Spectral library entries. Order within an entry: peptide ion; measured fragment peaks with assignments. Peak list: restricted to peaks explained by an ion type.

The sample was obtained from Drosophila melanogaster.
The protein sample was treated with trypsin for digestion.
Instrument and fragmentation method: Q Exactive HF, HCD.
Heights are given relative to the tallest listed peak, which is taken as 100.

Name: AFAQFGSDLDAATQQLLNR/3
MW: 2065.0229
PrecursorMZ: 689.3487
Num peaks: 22
175.119 64 y1
191.117 100 a2
199.180 23 int LL-CO
200.104 26 int AQ
219.112 80 b2
227.176 14 int LL
230.114 17 int TQ
289.161 63 y2
290.148 14 b3
402.245 88 y3
418.207 13 b4
515.332 91 y4
626.361 18 y5-NH3
643.389 85 y5
754.430 14 y6-NH3
771.443 71 y6
872.489 99 y7
925.513 19 y8-H2O
943.531 49 y8
1014.573 20 y9
1111.587 24 y10-H2O
1129.585 12 y10
Certainty: confident, 99%